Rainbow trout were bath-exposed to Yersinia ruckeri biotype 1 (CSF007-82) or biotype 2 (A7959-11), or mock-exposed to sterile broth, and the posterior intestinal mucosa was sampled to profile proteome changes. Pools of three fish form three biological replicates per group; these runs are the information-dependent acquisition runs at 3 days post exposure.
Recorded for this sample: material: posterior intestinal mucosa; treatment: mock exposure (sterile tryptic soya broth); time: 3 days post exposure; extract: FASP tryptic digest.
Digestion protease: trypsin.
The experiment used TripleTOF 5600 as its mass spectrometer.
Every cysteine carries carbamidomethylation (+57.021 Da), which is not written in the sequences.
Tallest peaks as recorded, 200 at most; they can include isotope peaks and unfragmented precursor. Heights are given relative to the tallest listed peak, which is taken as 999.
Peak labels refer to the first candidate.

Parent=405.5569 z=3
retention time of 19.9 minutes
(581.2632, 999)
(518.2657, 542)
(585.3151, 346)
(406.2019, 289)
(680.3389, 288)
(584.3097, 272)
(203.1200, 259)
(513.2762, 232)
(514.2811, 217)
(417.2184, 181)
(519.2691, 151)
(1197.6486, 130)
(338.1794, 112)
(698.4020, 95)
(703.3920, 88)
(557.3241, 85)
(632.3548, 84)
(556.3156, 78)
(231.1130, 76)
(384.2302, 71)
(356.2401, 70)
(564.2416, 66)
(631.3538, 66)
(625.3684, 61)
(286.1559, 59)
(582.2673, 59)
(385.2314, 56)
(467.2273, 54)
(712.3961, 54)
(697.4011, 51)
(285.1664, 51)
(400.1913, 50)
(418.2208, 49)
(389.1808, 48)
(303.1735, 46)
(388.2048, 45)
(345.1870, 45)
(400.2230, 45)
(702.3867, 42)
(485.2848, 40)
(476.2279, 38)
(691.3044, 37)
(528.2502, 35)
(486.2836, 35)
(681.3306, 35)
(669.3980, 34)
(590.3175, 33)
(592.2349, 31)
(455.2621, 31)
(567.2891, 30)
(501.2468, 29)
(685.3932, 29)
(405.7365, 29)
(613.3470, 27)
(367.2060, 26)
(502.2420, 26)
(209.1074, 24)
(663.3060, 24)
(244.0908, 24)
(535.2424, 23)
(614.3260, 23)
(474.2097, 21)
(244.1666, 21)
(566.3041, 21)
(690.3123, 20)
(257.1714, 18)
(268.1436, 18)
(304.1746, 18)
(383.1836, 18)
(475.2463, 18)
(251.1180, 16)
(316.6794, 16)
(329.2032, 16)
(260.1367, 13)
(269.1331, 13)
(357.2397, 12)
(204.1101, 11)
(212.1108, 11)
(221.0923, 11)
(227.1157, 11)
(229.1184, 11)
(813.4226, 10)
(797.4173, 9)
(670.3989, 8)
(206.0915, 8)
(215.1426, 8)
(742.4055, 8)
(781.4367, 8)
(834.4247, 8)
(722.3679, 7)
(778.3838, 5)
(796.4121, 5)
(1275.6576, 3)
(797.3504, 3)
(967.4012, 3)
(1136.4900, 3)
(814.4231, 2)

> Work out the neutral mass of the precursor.
1213.649 Da, i.e. (m/z − 1.00728) × 3.

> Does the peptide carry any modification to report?
None to report.

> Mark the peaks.
y2+ +QR (303.1735); y3+ +N (417.2184); y4+ +T (518.2657); y5+ +L (631.3538); y6+ +A (702.3867); b2+ +RQ (285.1664); b3+ +V (384.2302); b4+ +E (513.2762); b5+ +A (584.3097); b6+ +L (697.4011); y2-NH3+ (286.1559); y3-NH3+ (400.1913); y4-NH3+ (501.2468); y5-H2O+ (613.3470); y5-NH3+ (614.3260); y7-H2O+ (813.4226); b2-NH3+ (268.1436); b3-NH3+ (367.2060); b5-H2O+ (566.3041); b5-NH3+ (567.2891); a2+ (257.1714); a3+ (356.2401); a4+ (485.2848); a5+ (556.3156); a6+ (669.3980); y2+ isotope (304.1746); a3+ isotope (357.2397); y3+ isotope (418.2208); y4+ isotope (519.2691); a6+ isotope (670.3989); y7-H2O+ isotope (814.4231)

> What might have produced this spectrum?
{"RQVEALTNQR": 0.99}

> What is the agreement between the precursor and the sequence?
Referenced to the computed m/z of 405.5582, the error is -3.2 ppm.

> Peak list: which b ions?
b2, b3, b4, b5 and b6.

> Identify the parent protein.
IF rod domain-containing protein (LOC110527484, A0A8L0DN32), residues 176 to 185 (shared; other genes: 5).

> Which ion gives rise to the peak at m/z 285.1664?
At m/z 285.1664: b2+, corresponding to the first 2 residues (RQ), charge 1+.